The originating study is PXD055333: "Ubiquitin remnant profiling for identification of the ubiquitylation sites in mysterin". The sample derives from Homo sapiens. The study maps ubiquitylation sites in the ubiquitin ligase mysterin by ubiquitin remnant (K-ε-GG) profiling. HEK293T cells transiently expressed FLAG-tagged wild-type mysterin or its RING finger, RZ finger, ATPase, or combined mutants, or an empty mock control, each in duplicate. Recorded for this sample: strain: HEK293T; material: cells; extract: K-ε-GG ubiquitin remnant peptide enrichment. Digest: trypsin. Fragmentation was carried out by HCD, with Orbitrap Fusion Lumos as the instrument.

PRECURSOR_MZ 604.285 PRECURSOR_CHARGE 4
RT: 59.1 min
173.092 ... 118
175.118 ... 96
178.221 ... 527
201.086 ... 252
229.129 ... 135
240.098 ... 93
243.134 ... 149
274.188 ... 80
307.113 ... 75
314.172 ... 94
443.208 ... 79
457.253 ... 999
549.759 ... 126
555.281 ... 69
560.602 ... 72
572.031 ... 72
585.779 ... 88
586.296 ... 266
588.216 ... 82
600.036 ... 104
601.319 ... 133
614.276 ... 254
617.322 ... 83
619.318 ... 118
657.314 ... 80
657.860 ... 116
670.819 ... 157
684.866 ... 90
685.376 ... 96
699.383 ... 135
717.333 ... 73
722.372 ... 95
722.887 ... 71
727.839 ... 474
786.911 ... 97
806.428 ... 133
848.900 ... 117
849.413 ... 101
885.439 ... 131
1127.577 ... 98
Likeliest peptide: QTSQC(+57.02)LK(+114.04)NLETFC(+57.02)EETRR
Estimated confidence: 90%
Molecular formula: C97H160N32O36S2; Calculated mass: 2413.1114 Da; Intensity explained: 20%; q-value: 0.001; From protein: Leucine--tRNA ligase, cytoplasmic (LARS1, Q9P2J5); Taxon: Homo sapiens; Measured neutral mass: 2413.111 Da; Order not shown by the fragments: Q1-Q4, C5-K7, T11-R17
Peak labels: 727.839 (y11^2) | 614.276 (y9^2) | 670.819 (y10^2) | 549.759 (y8^2) | 175.118 (y1) | 585.779 (b9-NH3^2) | 657.314 (y14^3)